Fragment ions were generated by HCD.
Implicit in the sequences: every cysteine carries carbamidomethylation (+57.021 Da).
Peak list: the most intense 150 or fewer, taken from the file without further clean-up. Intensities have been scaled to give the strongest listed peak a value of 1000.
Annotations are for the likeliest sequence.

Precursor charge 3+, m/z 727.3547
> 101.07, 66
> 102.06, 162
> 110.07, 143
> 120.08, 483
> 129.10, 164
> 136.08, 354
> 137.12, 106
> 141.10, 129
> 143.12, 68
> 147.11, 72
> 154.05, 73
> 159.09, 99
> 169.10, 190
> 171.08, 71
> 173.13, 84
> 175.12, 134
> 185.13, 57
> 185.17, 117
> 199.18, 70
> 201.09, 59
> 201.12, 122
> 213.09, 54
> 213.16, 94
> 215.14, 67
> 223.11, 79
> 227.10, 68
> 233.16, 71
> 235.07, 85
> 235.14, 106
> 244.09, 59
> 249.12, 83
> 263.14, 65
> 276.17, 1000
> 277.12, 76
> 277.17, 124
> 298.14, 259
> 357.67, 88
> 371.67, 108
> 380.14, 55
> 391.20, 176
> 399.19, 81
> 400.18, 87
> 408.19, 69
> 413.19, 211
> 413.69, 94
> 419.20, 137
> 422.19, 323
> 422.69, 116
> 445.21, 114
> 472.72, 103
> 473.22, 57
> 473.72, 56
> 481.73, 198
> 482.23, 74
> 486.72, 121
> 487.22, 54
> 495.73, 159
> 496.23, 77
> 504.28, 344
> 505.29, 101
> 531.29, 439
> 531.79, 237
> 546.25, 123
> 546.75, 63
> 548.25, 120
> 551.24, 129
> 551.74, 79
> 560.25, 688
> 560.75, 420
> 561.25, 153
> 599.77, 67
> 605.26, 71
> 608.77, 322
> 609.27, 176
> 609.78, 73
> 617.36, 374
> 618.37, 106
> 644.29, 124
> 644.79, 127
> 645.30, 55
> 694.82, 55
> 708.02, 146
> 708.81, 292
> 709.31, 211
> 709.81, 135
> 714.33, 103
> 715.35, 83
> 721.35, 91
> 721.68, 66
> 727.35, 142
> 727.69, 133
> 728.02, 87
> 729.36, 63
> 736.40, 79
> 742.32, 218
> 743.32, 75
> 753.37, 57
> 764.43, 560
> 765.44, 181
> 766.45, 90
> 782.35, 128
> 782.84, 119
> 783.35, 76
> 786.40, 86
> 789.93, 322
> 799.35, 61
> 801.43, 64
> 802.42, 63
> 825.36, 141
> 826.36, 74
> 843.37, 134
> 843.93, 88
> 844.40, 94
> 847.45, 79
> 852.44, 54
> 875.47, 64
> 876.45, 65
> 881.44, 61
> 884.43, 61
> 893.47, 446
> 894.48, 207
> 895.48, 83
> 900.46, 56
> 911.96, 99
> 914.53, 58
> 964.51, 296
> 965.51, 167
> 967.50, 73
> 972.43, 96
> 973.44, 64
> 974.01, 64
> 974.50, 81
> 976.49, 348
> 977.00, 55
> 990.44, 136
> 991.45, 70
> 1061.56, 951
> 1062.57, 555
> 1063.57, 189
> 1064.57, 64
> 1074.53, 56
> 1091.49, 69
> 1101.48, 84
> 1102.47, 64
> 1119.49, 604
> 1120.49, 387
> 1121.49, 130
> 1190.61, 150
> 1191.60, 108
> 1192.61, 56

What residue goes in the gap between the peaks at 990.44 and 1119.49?
Gap: 129.05 | Match: glutamate (E) | Residue mass: 129.04

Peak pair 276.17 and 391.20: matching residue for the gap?
The distance between the peaks is 115.03, which fits the residue mass of aspartate (D), 115.03.

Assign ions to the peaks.
175.12: y1 +R
276.17: y2 +T
391.20: y3 +D
504.28: y4 +I
617.36: y5 +I
764.43: y6 +F
893.47: y7 +E
964.51: y8 +A
1061.56: y9 +P
531.29: y9^2
1190.61: y10 +E
419.20: b4
548.25: b5 +E
742.32: b7 +GH
371.67: b7^2
843.37: b8 +T
422.19: b8^2
990.44: b9 +F
495.73: b9^2
1119.49: b10 +E
560.25: b10^2
608.77: b11^2 +P
644.29: b12^2 +A
708.81: b13^2 +E
782.35: b14^2 +F
876.45: y7-NH3
825.36: b8-H2O
413.19: b8-H2O^2
972.43: b9-H2O
486.72: b9-H2O^2
1101.48: b10-H2O
551.24: b10-H2O^2
599.77: b11-H2O^2
714.33: a7
1091.49: a10
721.35: p-H2O^3
727.35: p^3
141.10: int(PA-CO)
169.10: int(PA)
201.09: int(AE)
227.10: int(EP)
249.12: int(TF)
277.12: int(FE)
298.14: int(EPA)
445.21: int(FEPA)
101.07: imm(Q)
102.06: imm(E)
110.07: imm(H)
120.08: imm(F)
277.17: y2 isotope
413.69: b8-H2O^2 isotope
422.69: b8^2 isotope
487.22: b9-H2O^2 isotope
496.23: b9^2 isotope
505.29: y4 isotope
531.79: y9^2 isotope
551.74: b10-H2O^2 isotope
560.75: b10^2 isotope
561.25: b10^2 2nd isotope
609.27: b11^2 isotope
609.78: b11^2 2nd isotope
618.37: y5 isotope
644.79: b12^2 isotope
645.30: b12^2 2nd isotope
709.31: b13^2 isotope
709.81: b13^2 2nd isotope
721.68: p-H2O^3 isotope
727.69: p^3 isotope
728.02: p^3 2nd isotope
743.32: b7 isotope
765.44: y6 isotope
782.84: b14^2 isotope
783.35: b14^2 2nd isotope
826.36: b8-H2O isotope
894.48: y7 isotope
895.48: y7 2nd isotope
965.51: y8 isotope
973.44: b9-H2O isotope
991.45: b9 isotope
1062.57: y9 isotope
1063.57: y9 2nd isotope
1064.57: y9 3rd isotope
1102.47: b10-H2O isotope
1120.49: b10 isotope
1121.49: b10 2nd isotope
1191.60: y10 isotope
1192.61: y10 2nd isotope

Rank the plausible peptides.
[Gln->pyro-Glu]-QGLHEGHTFEPAEFIIDTR
Confidence: 0.99
Competing matches: none in contention

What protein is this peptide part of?
Filamin-A (FLNA, P21333), residues 2055 to 2073.

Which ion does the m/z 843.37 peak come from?
The identity of the m/z 843.37 peak is b8: the first 8 residues (QGLHEGHT), charge 1+.